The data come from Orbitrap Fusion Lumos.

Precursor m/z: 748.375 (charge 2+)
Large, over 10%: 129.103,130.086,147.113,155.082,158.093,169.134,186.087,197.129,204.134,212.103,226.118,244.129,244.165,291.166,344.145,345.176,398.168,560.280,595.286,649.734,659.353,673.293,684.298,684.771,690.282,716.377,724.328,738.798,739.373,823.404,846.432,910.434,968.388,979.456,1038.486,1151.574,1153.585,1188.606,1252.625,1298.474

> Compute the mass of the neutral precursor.
1494.735 Da, which is the difference m/z − 1.00728 multiplied by 2.

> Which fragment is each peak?
595.286: y5; 724.328: y6; 823.404: y7; 910.434: y8; 1038.486: y9; 1151.574: y10; 1252.625: y11; 244.129: b2; 345.176: b3; 158.093: y1-NH3; 846.432: y8-CH4SO; 1188.606: y11-CH4SO; 226.118: b2-H2O; 716.377: prec-CH4SO²⁺; 739.373: prec-H2O²⁺

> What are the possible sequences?
DKTLQSVESM[Oxidation]SVR (high)

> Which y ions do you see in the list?
y5, y6, y7, y8, y9, y10 and y11.

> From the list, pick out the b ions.
b2 and b3.

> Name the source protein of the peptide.
Probable phosphoinositide phosphatase SAC9 (SAC9, Q7XZU0), residues 1434 to 1446.

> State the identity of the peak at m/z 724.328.
mz=724.328; ion=y6; description=the last 6 residues (ESMSVR), charge 1+